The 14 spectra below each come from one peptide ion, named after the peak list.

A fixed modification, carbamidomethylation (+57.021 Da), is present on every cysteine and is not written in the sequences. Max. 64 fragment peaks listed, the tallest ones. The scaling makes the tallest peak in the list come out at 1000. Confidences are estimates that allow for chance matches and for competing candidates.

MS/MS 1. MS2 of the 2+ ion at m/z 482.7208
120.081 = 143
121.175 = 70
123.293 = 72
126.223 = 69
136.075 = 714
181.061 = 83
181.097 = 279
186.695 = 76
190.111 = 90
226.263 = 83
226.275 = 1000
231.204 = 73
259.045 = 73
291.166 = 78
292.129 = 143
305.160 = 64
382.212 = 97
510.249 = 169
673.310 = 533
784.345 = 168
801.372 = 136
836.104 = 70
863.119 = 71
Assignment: YQYGMFR (99%)
Modified residues: none | Monoisotopic mass: 963.4273 Da | Explained intensity: 48% | Residues whose order the peaks leave open: G4-R7
Marked peaks:
120.081 = 143 (immonium F)
121.175 = 70 (unassigned)
123.293 = 72 (unassigned)
126.223 = 69 (unassigned)
136.075 = 714 (immonium Y)
181.061 = 83 (unassigned)
181.097 = 279 (unassigned)
186.695 = 76 (unassigned)
190.111 = 90 (unassigned)
226.263 = 83 (unassigned)
226.275 = 1000 (unassigned)
231.204 = 73 (unassigned)
259.045 = 73 (unassigned)
291.166 = 78 (unassigned)
292.129 = 143 (b2)
305.160 = 64 (y2-NH3)
382.212 = 97 (unassigned)
510.249 = 169 (y4)
673.310 = 533 (y5)
784.345 = 168 (y6-NH3)
801.372 = 136 (y6)
836.104 = 70 (unassigned)
863.119 = 71 (unassigned)

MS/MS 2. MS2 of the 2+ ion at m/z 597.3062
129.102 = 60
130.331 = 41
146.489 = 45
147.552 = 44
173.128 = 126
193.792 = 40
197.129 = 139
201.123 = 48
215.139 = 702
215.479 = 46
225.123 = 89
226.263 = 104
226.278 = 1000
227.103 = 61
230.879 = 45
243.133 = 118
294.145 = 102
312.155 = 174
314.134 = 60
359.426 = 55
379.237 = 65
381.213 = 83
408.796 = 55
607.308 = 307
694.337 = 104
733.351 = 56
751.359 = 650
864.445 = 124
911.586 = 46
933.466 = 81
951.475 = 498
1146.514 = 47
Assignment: EISLGSPESFK (99%)
Modified residues: none | Monoisotopic mass: 1192.5976 Da | Explained intensity: 64% | Residues whose order the peaks leave open: E1-I2, P7-E8, S9-K11
Marked peaks:
129.102 = 60 (y1-H2O)
130.331 = 41 (unassigned)
146.489 = 45 (unassigned)
147.552 = 44 (unassigned)
173.128 = 126 (int. IS-CO)
193.792 = 40 (unassigned)
197.129 = 139 (unassigned)
201.123 = 48 (int. IS)
215.139 = 702 (a2)
215.479 = 46 (unassigned)
225.123 = 89 (b2-H2O)
226.263 = 104 (unassigned)
226.278 = 1000 (unassigned)
227.103 = 61 (int. PE)
230.879 = 45 (unassigned)
243.133 = 118 (b2)
294.145 = 102 (unassigned)
312.155 = 174 (b3-H2O)
314.134 = 60 (int. SPE)
359.426 = 55 (unassigned)
379.237 = 65 (unassigned)
381.213 = 83 (y3)
408.796 = 55 (unassigned)
607.308 = 307 (y5)
694.337 = 104 (y6)
733.351 = 56 (y7-H2O)
751.359 = 650 (y7)
864.445 = 124 (y8)
911.586 = 46 (unassigned)
933.466 = 81 (y9-H2O)
951.475 = 498 (y9)
1146.514 = 47 (unassigned)

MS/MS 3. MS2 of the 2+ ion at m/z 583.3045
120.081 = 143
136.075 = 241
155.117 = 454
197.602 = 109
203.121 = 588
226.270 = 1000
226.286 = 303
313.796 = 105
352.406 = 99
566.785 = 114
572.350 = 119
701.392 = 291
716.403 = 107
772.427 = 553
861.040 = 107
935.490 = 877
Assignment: VMYAEQLGVR (90%)
Modified residues: none | Monoisotopic mass: 1164.5961 Da | Explained intensity: 51% | Residues whose order the peaks leave open: V1-M2, Q6-R10
Marked peaks:
120.081 = 143 (unassigned)
136.075 = 241 (immonium Y)
155.117 = 454 (unassigned)
197.602 = 109 (unassigned)
203.121 = 588 (a2)
226.270 = 1000 (unassigned)
226.286 = 303 (unassigned)
313.796 = 105 (unassigned)
352.406 = 99 (unassigned)
566.785 = 114 (unassigned)
572.350 = 119 (y5)
701.392 = 291 (y6)
716.403 = 107 (unassigned)
772.427 = 553 (y7)
861.040 = 107 (unassigned)
935.490 = 877 (y8)

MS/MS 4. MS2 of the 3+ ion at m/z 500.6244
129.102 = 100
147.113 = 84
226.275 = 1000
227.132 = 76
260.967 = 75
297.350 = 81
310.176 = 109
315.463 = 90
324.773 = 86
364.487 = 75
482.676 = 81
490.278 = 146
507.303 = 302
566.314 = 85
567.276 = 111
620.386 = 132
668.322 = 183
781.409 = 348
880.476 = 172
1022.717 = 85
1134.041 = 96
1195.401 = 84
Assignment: KLQHIVLTEQYK (99%)
Modified residues: none | Monoisotopic mass: 1498.8508 Da | Explained intensity: 47% | Residues whose order the peaks leave open: K1-H4, E9-Q10
Marked peaks:
129.102 = 100 (y1-H2O)
147.113 = 84 (y1)
226.275 = 1000 (unassigned)
227.132 = 76 (unassigned)
260.967 = 75 (unassigned)
297.350 = 81 (unassigned)
310.176 = 109 (y2)
315.463 = 90 (unassigned)
324.773 = 86 (unassigned)
364.487 = 75 (unassigned)
482.676 = 81 (unassigned)
490.278 = 146 (b4-NH3)
507.303 = 302 (b4)
566.314 = 85 (unassigned)
567.276 = 111 (y4)
620.386 = 132 (b5)
668.322 = 183 (y5)
781.409 = 348 (y6)
880.476 = 172 (y7)
1022.717 = 85 (unassigned)
1134.041 = 96 (unassigned)
1195.401 = 84 (unassigned)

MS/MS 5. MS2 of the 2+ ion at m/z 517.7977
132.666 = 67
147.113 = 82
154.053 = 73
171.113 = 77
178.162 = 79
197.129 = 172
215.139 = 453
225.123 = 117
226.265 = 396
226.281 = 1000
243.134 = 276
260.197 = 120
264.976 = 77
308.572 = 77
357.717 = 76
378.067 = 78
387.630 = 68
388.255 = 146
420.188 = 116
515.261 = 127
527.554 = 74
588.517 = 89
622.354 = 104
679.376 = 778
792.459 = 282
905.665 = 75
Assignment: ELLGSFGAIK (99%)
Modified residues: none | Monoisotopic mass: 1033.5808 Da | Explained intensity: 48% | Residues whose order the peaks leave open: E1-L2, S5-F6, G7-A8
Marked peaks:
132.666 = 67 (unassigned)
147.113 = 82 (y1)
154.053 = 73 (unassigned)
171.113 = 77 (int. LG)
178.162 = 79 (unassigned)
197.129 = 172 (unassigned)
215.139 = 453 (a2)
225.123 = 117 (b2-H2O)
226.265 = 396 (unassigned)
226.281 = 1000 (unassigned)
243.134 = 276 (b2)
260.197 = 120 (y2)
264.976 = 77 (unassigned)
308.572 = 77 (unassigned)
357.717 = 76 (unassigned)
378.067 = 78 (unassigned)
387.630 = 68 (unassigned)
388.255 = 146 (y4)
420.188 = 116 (unassigned)
515.261 = 127 (unassigned)
527.554 = 74 (unassigned)
588.517 = 89 (unassigned)
622.354 = 104 (y6)
679.376 = 778 (y7)
792.459 = 282 (y8)
905.665 = 75 (unassigned)

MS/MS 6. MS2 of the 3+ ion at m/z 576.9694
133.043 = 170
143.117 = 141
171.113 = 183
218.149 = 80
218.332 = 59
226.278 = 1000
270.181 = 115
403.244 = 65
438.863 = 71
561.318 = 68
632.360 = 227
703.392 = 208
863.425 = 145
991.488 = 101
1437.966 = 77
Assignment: VAVIGGGPSGACAAETLAK (90%)
Modified residues: only the fixed ones | Monoisotopic mass: 1727.8876 Da | Explained intensity: 53% | Residues whose order the peaks leave open: V1-A2, I4-S9, G10-A11, E15-L17, A18-K19
Marked peaks:
133.043 = 170 (immonium C(cam))
143.117 = 141 (a2)
171.113 = 183 (b2)
218.149 = 80 (y2)
218.332 = 59 (unassigned)
226.278 = 1000 (unassigned)
270.181 = 115 (b3)
403.244 = 65 (unassigned)
438.863 = 71 (unassigned)
561.318 = 68 (y5)
632.360 = 227 (y6)
703.392 = 208 (y7)
863.425 = 145 (y8)
991.488 = 101 (y10)
1437.966 = 77 (unassigned)

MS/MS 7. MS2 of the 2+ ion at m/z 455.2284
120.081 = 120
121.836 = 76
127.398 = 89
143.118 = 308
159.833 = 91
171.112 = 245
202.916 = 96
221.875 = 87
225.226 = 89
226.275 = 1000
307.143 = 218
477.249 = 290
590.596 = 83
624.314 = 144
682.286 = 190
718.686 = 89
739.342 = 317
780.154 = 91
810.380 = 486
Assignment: VADFGLCK (99%)
Modified residues: only the fixed ones | Monoisotopic mass: 908.4426 Da | Explained intensity: 52% | Residues whose order the peaks leave open: G5-L6, C7-K8
Marked peaks:
120.081 = 120 (immonium F)
121.836 = 76 (unassigned)
127.398 = 89 (unassigned)
143.118 = 308 (a2)
159.833 = 91 (unassigned)
171.112 = 245 (b2)
202.916 = 96 (unassigned)
221.875 = 87 (unassigned)
225.226 = 89 (unassigned)
226.275 = 1000 (unassigned)
307.143 = 218 (y2)
477.249 = 290 (y4)
590.596 = 83 (unassigned)
624.314 = 144 (y5)
682.286 = 190 (unassigned)
718.686 = 89 (unassigned)
739.342 = 317 (y6)
780.154 = 91 (unassigned)
810.380 = 486 (y7)

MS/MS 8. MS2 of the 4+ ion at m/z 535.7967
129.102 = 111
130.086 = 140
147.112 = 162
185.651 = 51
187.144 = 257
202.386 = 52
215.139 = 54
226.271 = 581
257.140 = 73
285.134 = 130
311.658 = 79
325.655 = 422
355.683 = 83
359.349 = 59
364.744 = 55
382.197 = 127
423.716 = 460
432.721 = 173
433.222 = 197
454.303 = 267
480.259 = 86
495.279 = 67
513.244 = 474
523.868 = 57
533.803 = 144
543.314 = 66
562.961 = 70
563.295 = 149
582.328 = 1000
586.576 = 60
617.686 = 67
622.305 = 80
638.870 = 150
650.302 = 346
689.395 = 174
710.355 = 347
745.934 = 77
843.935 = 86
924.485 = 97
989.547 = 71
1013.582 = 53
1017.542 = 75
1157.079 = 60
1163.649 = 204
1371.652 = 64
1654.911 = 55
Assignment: HFIDHLTIPSSRPGQPPLK (99%)
Modified residues: none | Monoisotopic mass: 2139.1589 Da | Explained intensity: 69% | Residues whose order the peaks leave open: H1-F2, I3-D4, S10-Q15, P16-L18
Marked peaks:
129.102 = 111 (y1-H2O)
130.086 = 140 (y1-NH3)
147.112 = 162 (y1)
185.651 = 51 (unassigned)
187.144 = 257 (int. LT-CO)
202.386 = 52 (unassigned)
215.139 = 54 (int. LT)
226.271 = 581 (unassigned)
257.140 = 73 (a2)
285.134 = 130 (b2)
311.658 = 79 (unassigned)
325.655 = 422 (b5^2+)
355.683 = 83 (unassigned)
359.349 = 59 (unassigned)
364.744 = 55 (unassigned)
382.197 = 127 (b6^2+)
423.716 = 460 (b7-H2O^2+)
432.721 = 173 (b7^2+)
433.222 = 197 (unassigned)
454.303 = 267 (y4)
480.259 = 86 (b8-H2O^2+)
495.279 = 67 (unassigned)
513.244 = 474 (b4)
523.868 = 57 (unassigned)
533.803 = 144 (y10^2+)
543.314 = 66 (y15^3+)
562.961 = 70 (b15^3+)
563.295 = 149 (unassigned)
582.328 = 1000 (y11^2+)
586.576 = 60 (unassigned)
617.686 = 67 (unassigned)
622.305 = 80 (a5)
638.870 = 150 (y12^2+)
650.302 = 346 (b5)
689.395 = 174 (y13^2+)
710.355 = 347 (unassigned)
745.934 = 77 (y14^2+)
843.935 = 86 (b15^2+)
924.485 = 97 (unassigned)
989.547 = 71 (unassigned)
1013.582 = 53 (unassigned)
1017.542 = 75 (unassigned)
1157.079 = 60 (unassigned)
1163.649 = 204 (y11)
1371.652 = 64 (unassigned)
1654.911 = 55 (unassigned)

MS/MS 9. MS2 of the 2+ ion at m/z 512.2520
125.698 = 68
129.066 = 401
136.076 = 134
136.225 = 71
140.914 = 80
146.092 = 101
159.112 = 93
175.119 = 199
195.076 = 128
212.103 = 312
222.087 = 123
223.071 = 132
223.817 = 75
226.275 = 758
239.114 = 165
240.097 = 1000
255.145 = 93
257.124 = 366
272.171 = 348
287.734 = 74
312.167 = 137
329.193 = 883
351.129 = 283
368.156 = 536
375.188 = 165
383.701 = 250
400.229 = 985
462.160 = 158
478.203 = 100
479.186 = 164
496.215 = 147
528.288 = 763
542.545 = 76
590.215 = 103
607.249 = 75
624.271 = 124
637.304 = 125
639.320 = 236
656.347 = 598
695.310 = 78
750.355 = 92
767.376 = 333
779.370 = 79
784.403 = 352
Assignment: [Gln->pyro-Glu]-QQQQQAGPR (99%)
Modified residues: cyclisation to pyroglutamate on the N-terminus | Monoisotopic mass: 1022.4894 Da | Explained intensity: 76% | Residues whose order the peaks leave open: Q1-Q2
Marked peaks:
125.698 = 68 (unassigned)
129.066 = 401 (int. AG)
136.076 = 134 (unassigned)
136.225 = 71 (unassigned)
140.914 = 80 (unassigned)
146.092 = 101 (unassigned)
159.112 = 93 (unassigned)
175.119 = 199 (y1)
195.076 = 128 (unassigned)
212.103 = 312 (a2)
222.087 = 123 (b2-H2O)
223.071 = 132 (b2-NH3)
223.817 = 75 (unassigned)
226.275 = 758 (unassigned)
239.114 = 165 (unassigned)
240.097 = 1000 (b2)
255.145 = 93 (y2-NH3)
257.124 = 366 (int. QQ)
272.171 = 348 (y2)
287.734 = 74 (unassigned)
312.167 = 137 (y3-NH3)
329.193 = 883 (y3)
351.129 = 283 (b3-NH3)
368.156 = 536 (b3)
375.188 = 165 (unassigned)
383.701 = 250 (unassigned)
400.229 = 985 (y4)
462.160 = 158 (unassigned)
478.203 = 100 (b4-H2O)
479.186 = 164 (b4-NH3)
496.215 = 147 (b4)
528.288 = 763 (y5)
542.545 = 76 (unassigned)
590.215 = 103 (unassigned)
607.249 = 75 (b5-NH3)
624.271 = 124 (b5)
637.304 = 125 (unassigned)
639.320 = 236 (y6-NH3)
656.347 = 598 (y6)
695.310 = 78 (b6)
750.355 = 92 (unassigned)
767.376 = 333 (y7-NH3)
779.370 = 79 (unassigned)
784.403 = 352 (y7)

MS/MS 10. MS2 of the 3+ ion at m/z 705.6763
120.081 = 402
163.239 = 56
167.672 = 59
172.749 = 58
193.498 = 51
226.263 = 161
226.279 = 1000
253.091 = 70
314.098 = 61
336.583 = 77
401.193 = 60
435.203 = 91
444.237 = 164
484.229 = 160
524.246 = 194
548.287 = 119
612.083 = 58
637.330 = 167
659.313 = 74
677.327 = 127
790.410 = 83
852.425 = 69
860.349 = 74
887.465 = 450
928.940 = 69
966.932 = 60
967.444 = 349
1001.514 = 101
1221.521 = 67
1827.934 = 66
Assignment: SIHDALSQDFNPLELCQK (99%)
Modified residues: only the fixed ones | Monoisotopic mass: 2114.0103 Da | Explained intensity: 55% | Residues whose order the peaks leave open: S1-A5, S7-Q8, C16-K18
Marked peaks:
120.081 = 402 (immonium F)
163.239 = 56 (unassigned)
167.672 = 59 (unassigned)
172.749 = 58 (unassigned)
193.498 = 51 (unassigned)
226.263 = 161 (unassigned)
226.279 = 1000 (unassigned)
253.091 = 70 (unassigned)
314.098 = 61 (unassigned)
336.583 = 77 (unassigned)
401.193 = 60 (unassigned)
435.203 = 91 (y3)
444.237 = 164 (y7^2+)
484.229 = 160 (b9^2+)
524.246 = 194 (b5)
548.287 = 119 (y4)
612.083 = 58 (unassigned)
637.330 = 167 (b6)
659.313 = 74 (y5-H2O)
677.327 = 127 (y5)
790.410 = 83 (y6)
852.425 = 69 (b8)
860.349 = 74 (unassigned)
887.465 = 450 (y7)
928.940 = 69 (unassigned)
966.932 = 60 (unassigned)
967.444 = 349 (b9)
1001.514 = 101 (y8)
1221.521 = 67 (unassigned)
1827.934 = 66 (unassigned)

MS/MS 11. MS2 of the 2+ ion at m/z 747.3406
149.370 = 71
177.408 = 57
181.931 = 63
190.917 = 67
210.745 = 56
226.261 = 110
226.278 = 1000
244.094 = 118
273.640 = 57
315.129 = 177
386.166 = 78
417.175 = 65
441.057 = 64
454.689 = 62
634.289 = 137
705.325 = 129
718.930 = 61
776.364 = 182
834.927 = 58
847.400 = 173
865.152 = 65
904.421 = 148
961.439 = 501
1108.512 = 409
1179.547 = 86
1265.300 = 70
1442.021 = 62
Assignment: DAGAAFGGAAASSGGGGGR (99%)
Modified residues: none | Monoisotopic mass: 1492.6655 Da | Explained intensity: 52% | Residues whose order the peaks leave open: D1-G3, S12-R19
Marked peaks:
149.370 = 71 (unassigned)
177.408 = 57 (unassigned)
181.931 = 63 (unassigned)
190.917 = 67 (unassigned)
210.745 = 56 (unassigned)
226.261 = 110 (unassigned)
226.278 = 1000 (unassigned)
244.094 = 118 (b3)
273.640 = 57 (unassigned)
315.129 = 177 (b4)
386.166 = 78 (b5)
417.175 = 65 (unassigned)
441.057 = 64 (unassigned)
454.689 = 62 (unassigned)
634.289 = 137 (y8)
705.325 = 129 (y9)
718.930 = 61 (unassigned)
776.364 = 182 (y10)
834.927 = 58 (unassigned)
847.400 = 173 (y11)
865.152 = 65 (unassigned)
904.421 = 148 (y12)
961.439 = 501 (y13)
1108.512 = 409 (y14)
1179.547 = 86 (y15)
1265.300 = 70 (unassigned)
1442.021 = 62 (unassigned)

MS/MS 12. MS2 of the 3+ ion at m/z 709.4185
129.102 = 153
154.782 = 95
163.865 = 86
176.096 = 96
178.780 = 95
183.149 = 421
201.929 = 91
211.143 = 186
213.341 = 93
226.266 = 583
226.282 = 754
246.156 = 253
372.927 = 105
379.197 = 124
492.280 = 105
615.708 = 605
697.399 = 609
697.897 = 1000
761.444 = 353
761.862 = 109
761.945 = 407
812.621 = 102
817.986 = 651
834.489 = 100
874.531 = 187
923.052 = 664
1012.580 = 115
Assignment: [Gln->pyro-Glu]-QAVPILKPQRPIVGTGLEAR (90%)
Modified residues: cyclisation to pyroglutamate on the N-terminus | Monoisotopic mass: 2125.2372 Da | Explained intensity: 62% | Residues whose order the peaks leave open: Q1-V3, P8-R10, P11-E18, A19-R20
Marked peaks:
129.102 = 153 (unassigned)
154.782 = 95 (unassigned)
163.865 = 86 (unassigned)
176.096 = 96 (unassigned)
178.780 = 95 (unassigned)
183.149 = 421 (unassigned)
201.929 = 91 (unassigned)
211.143 = 186 (unassigned)
213.341 = 93 (unassigned)
226.266 = 583 (unassigned)
226.282 = 754 (unassigned)
246.156 = 253 (y2)
372.927 = 105 (unassigned)
379.197 = 124 (b4)
492.280 = 105 (b5)
615.708 = 605 (y17^3+)
697.399 = 609 (y13^2+)
697.897 = 1000 (y13^2+ 13C)
761.444 = 353 (y14^2+)
761.862 = 109 (unassigned)
761.945 = 407 (y14^2+ 13C)
812.621 = 102 (unassigned)
817.986 = 651 (y15^2+)
834.489 = 100 (unassigned)
874.531 = 187 (y16^2+)
923.052 = 664 (y17^2+)
1012.580 = 115 (y10)

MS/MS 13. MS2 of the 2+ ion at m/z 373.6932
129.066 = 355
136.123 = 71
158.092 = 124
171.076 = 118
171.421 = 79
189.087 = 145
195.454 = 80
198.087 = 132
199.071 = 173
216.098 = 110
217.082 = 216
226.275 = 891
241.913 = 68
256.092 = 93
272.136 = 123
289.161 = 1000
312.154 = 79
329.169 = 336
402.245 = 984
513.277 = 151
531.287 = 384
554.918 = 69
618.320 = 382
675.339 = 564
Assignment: AGSELGGR (99%)
Modified residues: none | Monoisotopic mass: 745.3719 Da | Explained intensity: 77% | Residues whose order the peaks leave open: G6-R8
Marked peaks:
129.066 = 355 (b2)
136.123 = 71 (unassigned)
158.092 = 124 (y1-NH3)
171.076 = 118 (unassigned)
171.421 = 79 (unassigned)
189.087 = 145 (int. SE-CO)
195.454 = 80 (unassigned)
198.087 = 132 (b3-H2O)
199.071 = 173 (int. SE-H2O)
216.098 = 110 (b3)
217.082 = 216 (int. SE)
226.275 = 891 (unassigned)
241.913 = 68 (unassigned)
256.092 = 93 (unassigned)
272.136 = 123 (y3-NH3)
289.161 = 1000 (y3)
312.154 = 79 (unassigned)
329.169 = 336 (y7-H2O^2+)
402.245 = 984 (y4)
513.277 = 151 (y5-H2O)
531.287 = 384 (y5)
554.918 = 69 (unassigned)
618.320 = 382 (y6)
675.339 = 564 (y7)

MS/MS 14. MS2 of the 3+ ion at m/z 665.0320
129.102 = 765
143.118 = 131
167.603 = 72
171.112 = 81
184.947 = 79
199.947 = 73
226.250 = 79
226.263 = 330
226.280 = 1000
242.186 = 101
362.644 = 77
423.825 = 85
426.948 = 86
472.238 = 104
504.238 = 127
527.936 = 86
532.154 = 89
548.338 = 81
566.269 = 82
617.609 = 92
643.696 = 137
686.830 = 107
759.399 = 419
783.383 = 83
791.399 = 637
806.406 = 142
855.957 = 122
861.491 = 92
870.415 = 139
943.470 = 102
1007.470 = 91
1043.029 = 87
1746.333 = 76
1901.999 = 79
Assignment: GLIKPIVQHHGQM[Oxidation]VYTR (90%)
Modified residues: oxidation on M13 | Monoisotopic mass: 1992.0727 Da | Explained intensity: 33% | Residues whose order the peaks leave open: G1-L2, I3-K4, P5-H9, G11-R17
Marked peaks:
129.102 = 765 (unassigned)
143.118 = 131 (a2)
167.603 = 72 (unassigned)
171.112 = 81 (b2)
184.947 = 79 (unassigned)
199.947 = 73 (unassigned)
226.250 = 79 (unassigned)
226.263 = 330 (unassigned)
226.280 = 1000 (unassigned)
242.186 = 101 (unassigned)
362.644 = 77 (unassigned)
423.825 = 85 (unassigned)
426.948 = 86 (unassigned)
472.238 = 104 (y8-CH4SO^2+)
504.238 = 127 (y8^2+)
527.936 = 86 (unassigned)
532.154 = 89 (unassigned)
548.338 = 81 (unassigned)
566.269 = 82 (unassigned)
617.609 = 92 (unassigned)
643.696 = 137 (parent-CH4SO^3+)
686.830 = 107 (unassigned)
759.399 = 419 (y13-CH4SO^2+)
783.383 = 83 (unassigned)
791.399 = 637 (y13^2+)
806.406 = 142 (unassigned)
855.957 = 122 (unassigned)
861.491 = 92 (unassigned)
870.415 = 139 (y7)
943.470 = 102 (y8-CH4SO)
1007.470 = 91 (y8)
1043.029 = 87 (unassigned)
1746.333 = 76 (unassigned)
1901.999 = 79 (unassigned)

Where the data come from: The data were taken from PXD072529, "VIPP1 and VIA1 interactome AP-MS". Species in the dataset: Synechocystis sp. PCC 6803 and Chlamydomonas reinhardtii. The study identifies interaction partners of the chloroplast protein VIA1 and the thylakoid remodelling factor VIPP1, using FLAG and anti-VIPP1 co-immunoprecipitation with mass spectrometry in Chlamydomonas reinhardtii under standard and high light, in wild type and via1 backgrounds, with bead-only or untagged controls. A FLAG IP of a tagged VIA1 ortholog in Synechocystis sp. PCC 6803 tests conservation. The sample: extract: co-immunoprecipitation eluate, in-gel trypsin digest. Enzymatic digestion was performed using trypsin. The technique used to fragment the peptides was HCD.